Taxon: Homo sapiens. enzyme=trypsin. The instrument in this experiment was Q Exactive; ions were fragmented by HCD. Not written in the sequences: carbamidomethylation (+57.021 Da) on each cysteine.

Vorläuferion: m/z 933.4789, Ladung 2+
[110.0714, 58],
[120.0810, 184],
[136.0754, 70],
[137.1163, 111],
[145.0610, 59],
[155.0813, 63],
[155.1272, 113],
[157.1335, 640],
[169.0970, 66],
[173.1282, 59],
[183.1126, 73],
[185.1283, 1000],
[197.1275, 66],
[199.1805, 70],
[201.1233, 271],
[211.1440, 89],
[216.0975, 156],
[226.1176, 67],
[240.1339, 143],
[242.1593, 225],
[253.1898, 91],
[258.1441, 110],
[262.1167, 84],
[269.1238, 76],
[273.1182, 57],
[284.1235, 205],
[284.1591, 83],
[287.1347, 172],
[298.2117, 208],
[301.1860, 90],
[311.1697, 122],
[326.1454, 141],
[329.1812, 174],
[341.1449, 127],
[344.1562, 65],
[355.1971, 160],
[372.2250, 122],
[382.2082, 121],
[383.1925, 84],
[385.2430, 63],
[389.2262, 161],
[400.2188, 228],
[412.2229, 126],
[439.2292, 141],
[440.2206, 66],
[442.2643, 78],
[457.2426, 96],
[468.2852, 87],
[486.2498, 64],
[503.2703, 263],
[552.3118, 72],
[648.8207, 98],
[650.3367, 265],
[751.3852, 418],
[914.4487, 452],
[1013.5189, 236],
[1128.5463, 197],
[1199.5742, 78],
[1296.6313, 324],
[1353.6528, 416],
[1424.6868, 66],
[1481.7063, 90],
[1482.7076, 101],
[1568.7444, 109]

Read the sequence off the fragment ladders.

The uncharged mass of the precursor at m/z 933.4789 (2+) is 1864.943 Da.

y ions in order from the C-terminus, measured from water plus a proton (19.018):
y1 155.1272: +136.1094 = K(+8.01)
y2 242.1593: +87.0321 = S
y3 389.2262: +147.0669 = F
y4 503.2703: +114.0441 = N
y5 650.3367: +147.0664 = F
y6 751.3852: +101.0485 = T
y7 914.4487: +163.0635 = Y
y8 1013.5189: +99.0702 = V
y9 1128.5463: +115.0274 = D
y10 1199.5742: +71.0279 = A
y11 1296.6313: +97.0571 = P
y12 1353.6528: +57.0215 = G
y13 1424.6868: +71.0340 = A
y14 1481.7063: +57.0195 = G
y15 1568.7444: +87.0381 = S
Last y ion to MH+: 297.21 = residues not identified by this step

Reading the b ions from the N-terminus, with a proton (1.007) as the start:
b2 185.1283: +184.1210 = a mass that would fit A + L/I
b3 298.2117: +113.0834 = L/I
b4 385.2430: +87.0313 = S
b5 442.2643: +57.0213 = G

The steps fix <184.1210>LSGAGPADVYTFNFSK[Label:13C(6)15N(2)], where a mass stands for residues that they leave open. L is written for L/I.

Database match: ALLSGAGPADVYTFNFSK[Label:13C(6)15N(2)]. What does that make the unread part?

- AL: calculated 184.121, observed 184.1210
Its calculated mass is 1864.945 Da, and the precursor gives 1864.943.

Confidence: 99%
Peak annotations:
120.0810  Imm-F
136.0754  Imm-Y
137.1163  y1-H2O
145.0610  SG internal
155.0813  GP internal
155.1272  y1
157.1335  a2
169.0970  PA internal
173.1282  LS-CO internal
183.1126  LS-H2O internal
185.1283  b2
201.1233  LS internal
216.0975  SGA internal
226.1176  AGP internal
240.1339  LSG-H2O internal
242.1593  y2
258.1441  LSG internal
262.1167  FN internal
273.1182  SGAG internal
284.1235  PAD internal
298.2117  b3
329.1812  LSGA internal
341.1449  GPAD internal
383.1925  PADV internal
385.2430  b4
389.2262  y3
442.2643  b5
503.2703  y4
552.3118  b7-H2O
648.8207  y11 2+
650.3367  y5
751.3852  y6
914.4487  y7
1013.5189  y8
1128.5463  y9
1199.5742  y10
1296.6313  y11
1353.6528  y12
1424.6868  y13
1481.7063  y14
1482.7076  y14 isotope
1568.7444  y15